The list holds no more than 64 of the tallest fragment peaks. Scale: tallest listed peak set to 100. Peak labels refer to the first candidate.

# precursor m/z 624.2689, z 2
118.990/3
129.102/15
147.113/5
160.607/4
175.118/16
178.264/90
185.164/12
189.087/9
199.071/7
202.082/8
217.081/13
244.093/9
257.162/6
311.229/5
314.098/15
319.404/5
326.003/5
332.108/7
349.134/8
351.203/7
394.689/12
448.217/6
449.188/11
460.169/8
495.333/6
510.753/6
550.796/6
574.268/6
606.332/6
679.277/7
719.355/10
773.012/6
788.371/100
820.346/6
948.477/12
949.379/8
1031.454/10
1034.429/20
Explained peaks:
ion	m/z
y1	175.12
a2	189.09
b2-18	199.07
b2	217.08
internal DQ	244.09
b3-18	314.10
b3	332.11
y7^2+	394.69
y4	449.19
b4	460.17
y7	788.37
y9	1031.45
Proposed sequence: DTDQPEIC(+57.02)GGR, probability 0.99
Error: -1.3 ppm | Matched intensity: 44% | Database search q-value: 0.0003 | Measured neutral mass: 1246.523 Da | Residues whose order the peaks leave open: D1-T2, P5-I7, C8-G10

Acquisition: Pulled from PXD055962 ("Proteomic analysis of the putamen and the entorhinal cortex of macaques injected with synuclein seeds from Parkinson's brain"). Recorded for this sample: organism: Papio (baboon). Enzymatic digestion was performed using trypsin. Measured on Orbitrap Fusion Lumos (HCD).